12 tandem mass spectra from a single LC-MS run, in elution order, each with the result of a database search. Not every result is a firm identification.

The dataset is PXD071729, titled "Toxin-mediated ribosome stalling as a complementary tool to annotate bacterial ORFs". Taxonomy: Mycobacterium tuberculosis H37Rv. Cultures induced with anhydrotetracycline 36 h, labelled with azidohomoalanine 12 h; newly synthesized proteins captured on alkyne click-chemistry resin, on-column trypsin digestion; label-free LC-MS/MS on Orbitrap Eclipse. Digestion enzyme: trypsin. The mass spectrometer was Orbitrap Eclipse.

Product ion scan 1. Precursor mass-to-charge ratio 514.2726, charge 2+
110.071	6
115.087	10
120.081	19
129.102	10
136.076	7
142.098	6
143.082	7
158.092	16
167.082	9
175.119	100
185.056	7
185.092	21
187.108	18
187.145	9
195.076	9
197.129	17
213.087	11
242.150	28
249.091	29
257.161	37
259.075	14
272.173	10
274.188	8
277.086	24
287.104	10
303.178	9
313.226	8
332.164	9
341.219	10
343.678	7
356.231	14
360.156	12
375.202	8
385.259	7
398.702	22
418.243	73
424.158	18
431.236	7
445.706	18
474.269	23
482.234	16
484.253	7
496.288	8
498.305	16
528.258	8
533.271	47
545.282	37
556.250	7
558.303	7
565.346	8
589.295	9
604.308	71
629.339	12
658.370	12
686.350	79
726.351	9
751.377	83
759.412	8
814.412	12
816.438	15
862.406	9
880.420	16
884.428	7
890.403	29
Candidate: AAAANPPM(+15.99)IR
Assignment confidence: 90%
Chemical formula: C43H74N14O13S; Calculated monoisotopic mass: 1026.5280 Da
Explained peaks:
110.071	6	unknown
115.087	10	a(2)
120.081	19	unknown
129.102	10	unknown
136.076	7	unknown
142.098	6	unknown
143.082	7	b(2)
158.092	16	y(1)-17
167.082	9	unknown
175.119	100	y(1)
185.056	7	unknown
185.092	21	unknown
187.108	18	unknown
187.145	9	unknown
195.076	9	unknown
197.129	17	unknown
213.087	11	unknown
242.150	28	unknown
249.091	29	unknown
257.161	37	unknown
259.075	14	unknown
272.173	10	unknown
274.188	8	unknown
277.086	24	unknown
287.104	10	unknown
303.178	9	unknown
313.226	8	unknown
332.164	9	unknown
341.219	10	unknown
343.678	7	unknown
356.231	14	unknown
360.156	12	unknown
375.202	8	unknown
385.259	7	unknown
398.702	22	unknown
418.243	73	unknown
424.158	18	unknown
431.236	7	unknown
445.706	18	unknown
474.269	23	unknown
482.234	16	unknown
484.253	7	unknown
496.288	8	unknown
498.305	16	unknown
528.258	8	unknown
533.271	47	unknown
545.282	37	unknown
556.250	7	unknown
558.303	7	unknown
565.346	8	y(5)-64
589.295	9	unknown
604.308	71	unknown
629.339	12	y(5)
658.370	12	unknown
686.350	79	unknown
726.351	9	y(6)-17
751.377	83	unknown
759.412	8	unknown
814.412	12	y(7)
816.438	15	unknown
862.406	9	unknown
880.420	16	unknown
884.428	7	unknown
890.403	29	unknown
Likely co-fragmented peptide: KHSEIMGTINQQR, charge 3, m/z 514.60; its peaks: y(2) 303.178, y(3) 431.236, b(4) 482.234, y(4) 545.282, y(6) 759.412, y(7) 816.438, b(8) 884.428

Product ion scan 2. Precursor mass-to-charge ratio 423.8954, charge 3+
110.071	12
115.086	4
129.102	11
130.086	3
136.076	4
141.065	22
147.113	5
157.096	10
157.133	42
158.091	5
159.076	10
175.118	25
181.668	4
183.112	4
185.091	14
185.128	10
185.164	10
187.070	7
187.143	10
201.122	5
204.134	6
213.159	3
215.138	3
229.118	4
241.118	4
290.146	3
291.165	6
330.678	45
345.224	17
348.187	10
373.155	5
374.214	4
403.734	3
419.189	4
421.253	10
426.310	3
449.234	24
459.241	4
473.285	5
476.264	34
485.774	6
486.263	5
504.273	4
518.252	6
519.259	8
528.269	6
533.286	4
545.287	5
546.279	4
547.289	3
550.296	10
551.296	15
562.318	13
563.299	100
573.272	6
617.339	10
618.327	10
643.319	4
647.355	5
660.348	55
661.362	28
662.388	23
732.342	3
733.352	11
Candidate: TIDRHPEVFR
Assignment confidence: 90%
Chemical formula: C56H88N18O16; Calculated monoisotopic mass: 1268.6626 Da
Explained peaks:
110.071	12	Imm-H
115.086	4	unknown
129.102	11	unknown
130.086	3	unknown
136.076	4	unknown
141.065	22	unknown
147.113	5	unknown
157.096	10	unknown
157.133	42	unknown
158.091	5	y(1)-17
159.076	10	unknown
175.118	25	y(1)
181.668	4	unknown
183.112	4	unknown
185.091	14	unknown
185.128	10	unknown
185.164	10	unknown
187.070	7	unknown
187.143	10	a(2)
201.122	5	unknown
204.134	6	unknown
213.159	3	unknown
215.138	3	b(2)
229.118	4	unknown
241.118	4	unknown
290.146	3	unknown
291.165	6	unknown
330.678	45	unknown
345.224	17	unknown
348.187	10	unknown
373.155	5	unknown
374.214	4	unknown
403.734	3	unknown
419.189	4	unknown
421.253	10	y(3)
426.310	3	unknown
449.234	24	unknown
459.241	4	unknown
473.285	5	unknown
476.264	34	unknown
485.774	6	unknown
486.263	5	b(4)
504.273	4	unknown
518.252	6	unknown
519.259	8	y(8)-18^2+
528.269	6	y(8)^2+
533.286	4	unknown
545.287	5	unknown
546.279	4	unknown
547.289	3	unknown
550.296	10	y(4)
551.296	15	unknown
562.318	13	unknown
563.299	100	unknown
573.272	6	unknown
617.339	10	unknown
618.327	10	unknown
643.319	4	unknown
647.355	5	y(5)
660.348	55	unknown
661.362	28	unknown
662.388	23	unknown
732.342	3	unknown
733.352	11	unknown
Likely co-fragmented peptide: AIVITGSGK, charge 2, m/z 423.26; its peaks: y(1) 147.113, b(2) 185.128, y(2) 204.134, y(3) 291.165, y(4) 348.187, y(5) 449.234, y(6) 562.318

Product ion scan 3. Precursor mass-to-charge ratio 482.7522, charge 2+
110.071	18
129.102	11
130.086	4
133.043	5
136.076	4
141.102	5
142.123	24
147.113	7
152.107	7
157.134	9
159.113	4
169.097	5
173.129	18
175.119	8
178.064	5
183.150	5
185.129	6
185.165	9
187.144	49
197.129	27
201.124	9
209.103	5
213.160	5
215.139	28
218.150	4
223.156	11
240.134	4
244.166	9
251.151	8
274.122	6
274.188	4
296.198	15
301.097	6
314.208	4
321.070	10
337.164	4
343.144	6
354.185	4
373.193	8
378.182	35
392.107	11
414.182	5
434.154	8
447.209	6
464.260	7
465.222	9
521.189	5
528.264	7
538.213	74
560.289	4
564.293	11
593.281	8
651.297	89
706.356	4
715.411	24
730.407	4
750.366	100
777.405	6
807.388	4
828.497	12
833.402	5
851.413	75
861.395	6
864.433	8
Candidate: ITVLC(+57.02)C(+57.02)AK
Assignment confidence: 99%
Chemical formula: C40H73N11O12S2; Calculated monoisotopic mass: 963.4882 Da
Explained peaks:
110.071	18	unknown
129.102	11	y(1)-18
130.086	4	y(1)-17
133.043	5	Imm-C(cam)
136.076	4	unknown
141.102	5	unknown
142.123	24	unknown
147.113	7	y(1)
152.107	7	unknown
157.134	9	unknown
159.113	4	unknown
169.097	5	unknown
173.129	18	unknown
175.119	8	unknown
178.064	5	unknown
183.150	5	unknown
185.129	6	unknown
185.165	9	int. VL-28
187.144	49	a(2)
197.129	27	b(2)-18
201.124	9	y(2)-17
209.103	5	unknown
213.160	5	int. VL
215.139	28	b(2)
218.150	4	y(2)
223.156	11	unknown
240.134	4	unknown
244.166	9	unknown
251.151	8	unknown
274.122	6	int. LC(+57.02)
274.188	4	unknown
296.198	15	b(3)-18
301.097	6	unknown
314.208	4	b(3)
321.070	10	int. C(+57.02)C(+57.02)
337.164	4	unknown
343.144	6	unknown
354.185	4	unknown
373.193	8	int. VLC(+57.02)
378.182	35	y(3)
392.107	11	int. C(+57.02)C(+57.02)A
414.182	5	unknown
434.154	8	int. LC(+57.02)C(+57.02)
447.209	6	unknown
464.260	7	unknown
465.222	9	unknown
521.189	5	y(4)-17
528.264	7	unknown
538.213	74	y(4)
560.289	4	unknown
564.293	11	unknown
593.281	8	unknown
651.297	89	y(5)
706.356	4	unknown
715.411	24	unknown
730.407	4	unknown
750.366	100	y(6)
777.405	6	unknown
807.388	4	unknown
828.497	12	unknown
833.402	5	y(7)-18
851.413	75	y(7)
861.395	6	unknown
864.433	8	unknown

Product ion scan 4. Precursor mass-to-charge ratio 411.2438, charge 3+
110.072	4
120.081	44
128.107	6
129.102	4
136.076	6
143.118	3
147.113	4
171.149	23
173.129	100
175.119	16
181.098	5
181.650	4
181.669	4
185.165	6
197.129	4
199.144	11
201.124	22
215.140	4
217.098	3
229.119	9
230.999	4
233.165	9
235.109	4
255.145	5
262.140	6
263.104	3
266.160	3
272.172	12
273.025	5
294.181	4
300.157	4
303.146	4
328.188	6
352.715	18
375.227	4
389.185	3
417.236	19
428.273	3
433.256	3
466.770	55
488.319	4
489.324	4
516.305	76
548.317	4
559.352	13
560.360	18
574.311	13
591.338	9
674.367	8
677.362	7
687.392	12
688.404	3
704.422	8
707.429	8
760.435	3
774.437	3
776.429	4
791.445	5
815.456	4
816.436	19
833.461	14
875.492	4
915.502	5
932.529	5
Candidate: SLVVEIYRPR
Assignment confidence: 99%
Chemical formula: C56H94N16O15; Calculated monoisotopic mass: 1230.7085 Da
Explained peaks:
110.072	4	unknown
120.081	44	unknown
128.107	6	unknown
129.102	4	unknown
136.076	6	Imm-Y
143.118	3	unknown
147.113	4	unknown
171.149	23	int. VV-28
173.129	100	a(2)
175.119	16	y(1)
181.098	5	unknown
181.650	4	unknown
181.669	4	unknown
185.165	6	unknown
197.129	4	unknown
199.144	11	int. VV
201.124	22	b(2)
215.140	4	unknown
217.098	3	unknown
229.119	9	int. VE
230.999	4	unknown
233.165	9	unknown
235.109	4	unknown
255.145	5	y(2)-17
262.140	6	unknown
263.104	3	unknown
266.160	3	unknown
272.172	12	y(2)
273.025	5	unknown
294.181	4	unknown
300.157	4	unknown
303.146	4	unknown
328.188	6	int. VVE
352.715	18	y(5)^2+
375.227	4	unknown
389.185	3	unknown
417.236	19	y(6)^2+
428.273	3	y(3)
433.256	3	int. IYR
466.770	55	y(7)^2+
488.319	4	unknown
489.324	4	unknown
516.305	76	y(8)^2+
548.317	4	unknown
559.352	13	unknown
560.360	18	unknown
574.311	13	y(4)-17
591.338	9	y(4)
674.367	8	unknown
677.362	7	unknown
687.392	12	y(5)-17
688.404	3	unknown
704.422	8	y(5)
707.429	8	unknown
760.435	3	unknown
774.437	3	unknown
776.429	4	unknown
791.445	5	unknown
815.456	4	y(6)-18
816.436	19	y(6)-17
833.461	14	y(6)
875.492	4	unknown
915.502	5	y(7)-17
932.529	5	y(7)

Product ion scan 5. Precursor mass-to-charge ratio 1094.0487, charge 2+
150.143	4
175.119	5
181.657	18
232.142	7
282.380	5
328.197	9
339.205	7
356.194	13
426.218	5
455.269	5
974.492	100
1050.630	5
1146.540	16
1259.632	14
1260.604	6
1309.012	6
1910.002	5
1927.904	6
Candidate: GGVAAVSETGVLGDPTTATAAEGR
Assignment confidence: 90%
Chemical formula: C90H151N27O36; Calculated monoisotopic mass: 2186.0815 Da
Explained peaks:
150.143	4	unknown
175.119	5	y(1)
181.657	18	unknown
232.142	7	y(2)
282.380	5	unknown
328.197	9	a(5)
339.205	7	unknown
356.194	13	b(5)
426.218	5	unknown
455.269	5	b(6)
974.492	100	y(10)
1050.630	5	unknown
1146.540	16	y(12)
1259.632	14	y(13)
1260.604	6	unknown
1309.012	6	unknown
1910.002	5	unknown
1927.904	6	unknown

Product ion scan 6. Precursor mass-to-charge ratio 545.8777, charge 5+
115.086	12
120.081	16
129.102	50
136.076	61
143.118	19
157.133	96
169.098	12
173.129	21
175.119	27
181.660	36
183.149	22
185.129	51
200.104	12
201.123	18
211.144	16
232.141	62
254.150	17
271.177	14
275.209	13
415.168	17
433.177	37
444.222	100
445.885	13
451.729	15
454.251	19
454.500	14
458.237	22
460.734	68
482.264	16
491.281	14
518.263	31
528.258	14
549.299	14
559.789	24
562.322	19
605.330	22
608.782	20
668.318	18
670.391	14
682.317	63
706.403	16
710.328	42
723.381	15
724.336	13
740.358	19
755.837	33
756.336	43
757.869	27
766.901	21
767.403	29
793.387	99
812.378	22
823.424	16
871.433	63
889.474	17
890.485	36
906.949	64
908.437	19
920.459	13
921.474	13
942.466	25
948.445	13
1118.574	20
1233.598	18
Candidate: IEDDLYYPALSAAGKPITGTHAEHR
Assignment confidence: 90%
Chemical formula: C121H185N33O39; Calculated monoisotopic mass: 2724.3507 Da
Explained peaks:
115.086	12	unknown
120.081	16	unknown
129.102	50	unknown
136.076	61	Imm-Y
143.118	19	unknown
157.133	96	unknown
169.098	12	unknown
173.129	21	unknown
175.119	27	y(1)
181.660	36	unknown
183.149	22	unknown
185.129	51	unknown
200.104	12	unknown
201.123	18	unknown
211.144	16	unknown
232.141	62	unknown
254.150	17	unknown
271.177	14	unknown
275.209	13	unknown
415.168	17	unknown
433.177	37	unknown
444.222	100	unknown
445.885	13	unknown
451.729	15	unknown
454.251	19	unknown
454.500	14	unknown
458.237	22	unknown
460.734	68	unknown
482.264	16	unknown
491.281	14	unknown
518.263	31	unknown
528.258	14	unknown
549.299	14	y(16)^3+
559.789	24	y(10)^2+
562.322	19	unknown
605.330	22	y(18)^3+
608.782	20	unknown
668.318	18	unknown
670.391	14	unknown
682.317	63	unknown
706.403	16	unknown
710.328	42	unknown
723.381	15	y(14)^2+
724.336	13	unknown
740.358	19	unknown
755.837	33	unknown
756.336	43	unknown
757.869	27	unknown
766.901	21	y(15)^2+
767.403	29	y(15)^2+ 13C
793.387	99	unknown
812.378	22	unknown
823.424	16	unknown
871.433	63	y(24)^3+
889.474	17	unknown
890.485	36	unknown
906.949	64	unknown
908.437	19	y(8)
920.459	13	unknown
921.474	13	unknown
942.466	25	unknown
948.445	13	unknown
1118.574	20	y(10)
1233.598	18	unknown

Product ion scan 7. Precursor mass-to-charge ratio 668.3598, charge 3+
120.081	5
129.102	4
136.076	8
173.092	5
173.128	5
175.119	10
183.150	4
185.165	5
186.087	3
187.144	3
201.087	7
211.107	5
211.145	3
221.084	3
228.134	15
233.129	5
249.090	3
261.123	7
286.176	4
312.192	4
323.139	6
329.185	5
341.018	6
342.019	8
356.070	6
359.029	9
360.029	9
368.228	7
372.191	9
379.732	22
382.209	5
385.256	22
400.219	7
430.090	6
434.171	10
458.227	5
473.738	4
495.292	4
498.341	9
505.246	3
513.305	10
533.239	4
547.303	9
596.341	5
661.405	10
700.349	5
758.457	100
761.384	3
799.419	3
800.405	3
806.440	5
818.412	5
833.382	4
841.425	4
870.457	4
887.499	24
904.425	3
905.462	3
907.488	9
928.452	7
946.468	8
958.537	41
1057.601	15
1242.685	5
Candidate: VQTAITM(+15.99)GQVAEPYLPLR
Assignment confidence: 99%
Chemical formula: C89H147N23O27S; Calculated monoisotopic mass: 2002.0557 Da
Explained peaks:
120.081	5	unknown
129.102	4	unknown
136.076	8	Imm-Y
173.092	5	int. TA
173.128	5	unknown
175.119	10	y(1)
183.150	4	int. LP-28
185.165	5	unknown
186.087	3	int. GQ
187.144	3	unknown
201.087	7	int. AE
211.107	5	b(2)-17
211.145	3	int. LP
221.084	3	unknown
228.134	15	b(2)
233.129	5	int. PY-28
249.090	3	int. TM(+15.99)
261.123	7	int. PY
286.176	4	int. TAI
312.192	4	unknown
323.139	6	unknown
329.185	5	b(3)
341.018	6	unknown
342.019	8	unknown
356.070	6	unknown
359.029	9	unknown
360.029	9	unknown
368.228	7	y(3)-17
372.191	9	unknown
379.732	22	y(6)^2+
382.209	5	b(4)-18
385.256	22	y(3)
400.219	7	b(4)
430.090	6	unknown
434.171	10	int. TM(+15.99)GQ
458.227	5	unknown
473.738	4	unknown
495.292	4	b(5)-18
498.341	9	y(4)
505.246	3	unknown
513.305	10	b(5)
533.239	4	unknown
547.303	9	unknown
596.341	5	b(6)-18
661.405	10	y(5)
700.349	5	unknown
758.457	100	y(6)
761.384	3	b(7)
799.419	3	unknown
800.405	3	b(8)-18
806.440	5	unknown
818.412	5	b(8)
833.382	4	unknown
841.425	4	unknown
870.457	4	unknown
887.499	24	y(7)
904.425	3	unknown
905.462	3	unknown
907.488	9	unknown
928.452	7	b(9)-18
946.468	8	b(9)
958.537	41	y(8)
1057.601	15	y(9)
1242.685	5	y(11)

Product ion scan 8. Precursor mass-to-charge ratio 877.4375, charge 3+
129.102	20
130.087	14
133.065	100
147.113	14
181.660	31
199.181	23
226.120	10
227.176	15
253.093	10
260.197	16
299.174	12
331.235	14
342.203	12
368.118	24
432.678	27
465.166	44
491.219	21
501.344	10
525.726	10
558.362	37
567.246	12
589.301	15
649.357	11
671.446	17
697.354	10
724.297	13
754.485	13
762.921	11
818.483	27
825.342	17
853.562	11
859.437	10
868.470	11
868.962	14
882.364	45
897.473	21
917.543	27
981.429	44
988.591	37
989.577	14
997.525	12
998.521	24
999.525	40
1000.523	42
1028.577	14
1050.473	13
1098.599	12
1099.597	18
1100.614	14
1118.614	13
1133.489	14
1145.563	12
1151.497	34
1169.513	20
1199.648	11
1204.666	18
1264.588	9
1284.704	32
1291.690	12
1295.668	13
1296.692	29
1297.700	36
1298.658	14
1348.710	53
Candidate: DHDPTSATGVSTIGSSEAVM(+15.99)LGGLALK
Assignment confidence: 99%
Chemical formula: C110H184N30O42S; Calculated monoisotopic mass: 2629.2905 Da
Explained peaks:
129.102	20	y(1)-18
130.087	14	y(1)-17
133.065	100	unknown
147.113	14	y(1)
181.660	31	unknown
199.181	23	unknown
226.120	10	unknown
227.176	15	unknown
253.093	10	b(2)
260.197	16	y(2)
299.174	12	int. GGLA
331.235	14	y(3)
342.203	12	unknown
368.118	24	b(3)
432.678	27	b(9)-18^2+
465.166	44	b(4)
491.219	21	b(10)^2+
501.344	10	y(5)
525.726	10	b(11)-18^2+
558.362	37	y(6)
567.246	12	unknown
589.301	15	unknown
649.357	11	unknown
671.446	17	y(7)
697.354	10	unknown
724.297	13	b(7)
754.485	13	y(8)-64
762.921	11	unknown
818.483	27	y(8)
825.342	17	b(8)
853.562	11	unknown
859.437	10	unknown
868.470	11	unknown
868.962	14	unknown
882.364	45	b(9)
897.473	21	unknown
917.543	27	y(9)
981.429	44	b(10)
988.591	37	y(10)
989.577	14	unknown
997.525	12	unknown
998.521	24	unknown
999.525	40	unknown
1000.523	42	unknown
1028.577	14	unknown
1050.473	13	unknown
1098.599	12	unknown
1099.597	18	unknown
1100.614	14	y(11)-17
1118.614	13	unknown
1133.489	14	unknown
1145.563	12	unknown
1151.497	34	b(12)-18
1169.513	20	b(12)
1199.648	11	unknown
1204.666	18	y(12)
1264.588	9	b(13)-18
1284.704	32	unknown
1291.690	12	y(13)
1295.668	13	unknown
1296.692	29	unknown
1297.700	36	unknown
1298.658	14	unknown
1348.710	53	y(14)

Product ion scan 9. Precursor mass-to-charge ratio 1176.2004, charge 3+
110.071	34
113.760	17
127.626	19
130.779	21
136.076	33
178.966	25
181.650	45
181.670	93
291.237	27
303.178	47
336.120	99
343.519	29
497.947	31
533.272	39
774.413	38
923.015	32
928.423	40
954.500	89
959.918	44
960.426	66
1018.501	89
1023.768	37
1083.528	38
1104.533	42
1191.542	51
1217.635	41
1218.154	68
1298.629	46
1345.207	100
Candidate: YGDVTVLDHM(+15.99)AYDGLHDVFTDQPM(+15.99)GALTEQR
Assignment confidence: 60%
Explained peaks:
110.071	34	Imm-H
113.760	17	unknown
127.626	19	unknown
130.779	21	unknown
136.076	33	Imm-Y
178.966	25	unknown
181.650	45	unknown
181.670	93	unknown
291.237	27	unknown
303.178	47	y(2)
336.120	99	b(3)
343.519	29	unknown
497.947	31	unknown
533.272	39	y(4)
774.413	38	y(7)
923.015	32	unknown
928.423	40	unknown
954.500	89	y(9)-64
959.918	44	b(17)^2+
960.426	66	b(17)^2+ 13C
1018.501	89	y(9)
1023.768	37	unknown
1083.528	38	unknown
1104.533	42	unknown
1191.542	51	unknown
1217.635	41	unknown
1218.154	68	unknown
1298.629	46	y(12)-64
1345.207	100	unknown

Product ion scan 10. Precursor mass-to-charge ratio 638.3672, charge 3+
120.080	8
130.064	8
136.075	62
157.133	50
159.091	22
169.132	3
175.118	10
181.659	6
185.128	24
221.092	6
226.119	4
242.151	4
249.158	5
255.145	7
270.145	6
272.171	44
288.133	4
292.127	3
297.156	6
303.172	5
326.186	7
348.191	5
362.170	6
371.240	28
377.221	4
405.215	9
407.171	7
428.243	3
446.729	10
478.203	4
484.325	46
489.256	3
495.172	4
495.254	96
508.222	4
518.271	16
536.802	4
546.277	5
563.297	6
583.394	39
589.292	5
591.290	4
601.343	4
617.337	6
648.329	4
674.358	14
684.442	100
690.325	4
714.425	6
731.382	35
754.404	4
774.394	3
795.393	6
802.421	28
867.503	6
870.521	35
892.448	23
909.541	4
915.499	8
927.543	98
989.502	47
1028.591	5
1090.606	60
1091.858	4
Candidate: AATALGVSTLLIAGGVAANSR
Assignment confidence: 90%
Chemical formula: C82H145N25O27; Calculated monoisotopic mass: 1912.0742 Da
Explained peaks:
120.080	8	unknown
130.064	8	unknown
136.075	62	unknown
157.133	50	unknown
159.091	22	unknown
169.132	3	unknown
175.118	10	y(1)
181.659	6	unknown
185.128	24	unknown
221.092	6	unknown
226.119	4	b(3)-18
242.151	4	unknown
249.158	5	unknown
255.145	7	unknown
270.145	6	unknown
272.171	44	unknown
288.133	4	unknown
292.127	3	unknown
297.156	6	b(4)-18
303.172	5	unknown
326.186	7	unknown
348.191	5	unknown
362.170	6	unknown
371.240	28	unknown
377.221	4	unknown
405.215	9	unknown
407.171	7	unknown
428.243	3	b(5)
446.729	10	unknown
478.203	4	unknown
484.325	46	unknown
489.256	3	unknown
495.172	4	unknown
495.254	96	unknown
508.222	4	unknown
518.271	16	y(5)
536.802	4	unknown
546.277	5	unknown
563.297	6	unknown
583.394	39	unknown
589.292	5	unknown
591.290	4	unknown
601.343	4	unknown
617.337	6	y(6)
648.329	4	unknown
674.358	14	y(7)
684.442	100	unknown
690.325	4	unknown
714.425	6	unknown
731.382	35	y(8)
754.404	4	b(9)-18
774.394	3	unknown
795.393	6	unknown
802.421	28	y(9)
867.503	6	b(10)-18
870.521	35	unknown
892.448	23	unknown
909.541	4	unknown
915.499	8	y(10)
927.543	98	unknown
989.502	47	unknown
1028.591	5	y(11)
1090.606	60	unknown
1091.858	4	unknown
Likely co-fragmented peptide: ALYGWTVLVPR, charge 2, m/z 637.87; its peaks: b(2) 185.128, y(2) 272.171, b(3) 348.191, y(3) 371.240, b(4) 405.215, y(4) 484.325, y(5) 583.394, b(5) 591.290, y(6) 684.442, y(7) 870.521, y(8) 927.543, y(9) 1090.606

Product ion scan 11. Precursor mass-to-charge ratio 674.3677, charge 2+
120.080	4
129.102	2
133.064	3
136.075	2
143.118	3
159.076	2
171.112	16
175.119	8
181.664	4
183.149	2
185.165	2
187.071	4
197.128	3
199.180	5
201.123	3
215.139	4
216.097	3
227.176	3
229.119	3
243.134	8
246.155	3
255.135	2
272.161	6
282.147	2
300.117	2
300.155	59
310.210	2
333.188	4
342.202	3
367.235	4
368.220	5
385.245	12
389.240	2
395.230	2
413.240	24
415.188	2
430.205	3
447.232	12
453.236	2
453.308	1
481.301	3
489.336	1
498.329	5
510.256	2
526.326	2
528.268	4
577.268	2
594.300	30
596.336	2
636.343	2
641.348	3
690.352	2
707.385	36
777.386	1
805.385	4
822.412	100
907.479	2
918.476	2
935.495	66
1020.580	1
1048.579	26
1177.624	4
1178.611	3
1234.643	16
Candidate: LGELIDLFNSAR
Assignment confidence: 99%
Chemical formula: C60H98N16O19; Calculated monoisotopic mass: 1346.7194 Da
Explained peaks:
120.080	4	Imm-F
129.102	2	unknown
133.064	3	unknown
136.075	2	unknown
143.118	3	a(2)
159.076	2	int. SA
171.112	16	b(2)
175.119	8	y(1)
181.664	4	unknown
183.149	2	unknown
185.165	2	unknown
187.071	4	int. GE
197.128	3	unknown
199.180	5	int. LI-28
201.123	3	int. ID-28
215.139	4	int. EL-28
216.097	3	unknown
227.176	3	int. LI
229.119	3	int. ID
243.134	8	int. EL
246.155	3	y(2)
255.135	2	unknown
272.161	6	a(3)
282.147	2	b(3)-18
300.117	2	unknown
300.155	59	b(3)
310.210	2	unknown
333.188	4	y(3)
342.202	3	int. LID
367.235	4	unknown
368.220	5	unknown
385.245	12	a(4)
389.240	2	unknown
395.230	2	b(4)-18
413.240	24	b(4)
415.188	2	unknown
430.205	3	y(4)-17
447.232	12	y(4)
453.236	2	unknown
453.308	1	unknown
481.301	3	unknown
489.336	1	unknown
498.329	5	a(5)
510.256	2	unknown
526.326	2	b(5)
528.268	4	unknown
577.268	2	y(5)-17
594.300	30	y(5)
596.336	2	unknown
636.343	2	unknown
641.348	3	b(6)
690.352	2	y(6)-17
707.385	36	y(6)
777.386	1	unknown
805.385	4	y(7)-17
822.412	100	y(7)
907.479	2	unknown
918.476	2	y(8)-17
935.495	66	y(8)
1020.580	1	unknown
1048.579	26	y(9)
1177.624	4	y(10)
1178.611	3	unknown
1234.643	16	y(11)

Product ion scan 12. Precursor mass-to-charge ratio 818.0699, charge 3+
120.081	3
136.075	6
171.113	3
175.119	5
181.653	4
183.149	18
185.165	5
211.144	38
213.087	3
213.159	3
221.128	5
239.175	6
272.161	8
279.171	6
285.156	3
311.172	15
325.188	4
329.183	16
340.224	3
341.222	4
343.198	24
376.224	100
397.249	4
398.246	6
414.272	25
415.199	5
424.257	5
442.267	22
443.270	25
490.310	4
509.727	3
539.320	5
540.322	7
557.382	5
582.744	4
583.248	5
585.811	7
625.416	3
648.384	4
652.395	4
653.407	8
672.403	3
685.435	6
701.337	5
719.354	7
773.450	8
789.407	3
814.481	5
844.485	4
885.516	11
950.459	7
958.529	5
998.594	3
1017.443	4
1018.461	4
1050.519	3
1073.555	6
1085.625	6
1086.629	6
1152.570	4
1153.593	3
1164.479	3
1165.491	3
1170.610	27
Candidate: TFGWQVPAYTMPDNATDVAVLR
Assignment confidence: 90%
Chemical formula: C111H166N28O33S; Calculated monoisotopic mass: 2451.1893 Da
Explained peaks:
120.081	3	Imm-F
136.075	6	Imm-Y
171.113	3	unknown
175.119	5	y(1)
181.653	4	unknown
183.149	18	unknown
185.165	5	unknown
211.144	38	unknown
213.087	3	unknown
213.159	3	unknown
221.128	5	a(2)
239.175	6	unknown
272.161	8	unknown
279.171	6	unknown
285.156	3	unknown
311.172	15	unknown
325.188	4	unknown
329.183	16	unknown
340.224	3	unknown
341.222	4	unknown
343.198	24	unknown
376.224	100	unknown
397.249	4	unknown
398.246	6	unknown
414.272	25	unknown
415.199	5	unknown
424.257	5	unknown
442.267	22	unknown
443.270	25	unknown
490.310	4	unknown
509.727	3	unknown
539.320	5	unknown
540.322	7	unknown
557.382	5	y(5)
582.744	4	unknown
583.248	5	unknown
585.811	7	y(11)^2+
625.416	3	unknown
648.384	4	unknown
652.395	4	unknown
653.407	8	unknown
672.403	3	y(6)
685.435	6	unknown
701.337	5	b(6)-18
719.354	7	b(6)
773.450	8	y(7)
789.407	3	unknown
814.481	5	unknown
844.485	4	y(8)
885.516	11	unknown
950.459	7	unknown
958.529	5	y(9)
998.594	3	unknown
1017.443	4	unknown
1018.461	4	unknown
1050.519	3	unknown
1073.555	6	y(10)
1085.625	6	unknown
1086.629	6	unknown
1152.570	4	unknown
1153.593	3	y(11)-17
1164.479	3	unknown
1165.491	3	unknown
1170.610	27	y(11)
Likely co-fragmented peptide: M(+15.99)VHNGIEYGM(+15.99)MASLAEGLNILR, charge 3, m/z 817.73; its peaks: y(6) 685.435, y(7) 814.481, y(8) 885.516, y(9) 998.594, b(9) 1017.443, y(10) 1085.625, b(10) 1164.479